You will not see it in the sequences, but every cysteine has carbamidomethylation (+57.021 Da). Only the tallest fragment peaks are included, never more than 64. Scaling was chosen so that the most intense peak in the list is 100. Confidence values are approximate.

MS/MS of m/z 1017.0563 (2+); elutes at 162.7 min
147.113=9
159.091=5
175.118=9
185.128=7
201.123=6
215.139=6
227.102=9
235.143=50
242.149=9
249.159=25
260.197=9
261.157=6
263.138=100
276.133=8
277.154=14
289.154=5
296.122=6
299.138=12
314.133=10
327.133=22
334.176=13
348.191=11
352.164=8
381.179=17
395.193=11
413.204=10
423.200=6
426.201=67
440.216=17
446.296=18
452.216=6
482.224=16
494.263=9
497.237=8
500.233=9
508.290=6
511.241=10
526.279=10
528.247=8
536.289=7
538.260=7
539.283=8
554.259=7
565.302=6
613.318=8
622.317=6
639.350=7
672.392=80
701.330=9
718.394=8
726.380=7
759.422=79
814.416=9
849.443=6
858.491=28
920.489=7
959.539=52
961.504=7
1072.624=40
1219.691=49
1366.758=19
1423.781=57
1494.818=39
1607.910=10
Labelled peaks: 147.113: y1, 185.128: int. IA, 201.123: int. TV, 215.139: int. LT, 227.102: int. PE, 235.143: a2, 242.149: int. IAG, 249.159: int. YI-CO, 260.197: y2, 261.157: int. FL, 263.138: b2, 276.133: int. AGF, 277.154: int. YI, 296.122: int. SPE-H2O, 299.138: int. YY-CO, 314.133: int. SPE, 327.133: int. YY, 348.191: int. YIA, 352.164: int. GFF, 413.204: int. VSPE, 423.200: int. AGFF, 426.201: b3, 440.216: int. YYI, 446.296: y4, 539.283: b4, 672.392: y6, 759.422: y7, 814.416: b7, 858.491: y8, 959.539: y9, 1072.624: y10, 1219.691: y11, 1366.758: y12, 1423.781: y13, 1494.818: y14, 1607.910: y15
Proposed peptides: {"VYYIAGFFLTVSPESVLK": "99%"}
Modified residues: none
Elemental formula: C100H149N19O26
Bond coverage: 14 of 17
Protein match: Adenosine kinase (Adk, P55264)
Protein's organism: Mus musculus
Precursor neutral mass: 2032.098 Da

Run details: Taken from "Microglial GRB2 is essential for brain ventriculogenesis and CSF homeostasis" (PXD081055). Species of origin: Mus musculus. Experimental condition: material: whole brain; genotype: wild type (Grb2 fl/fl control). Cleaved with trypsin. Recorded with HCD fragmentation (instrument: Q Exactive Plus).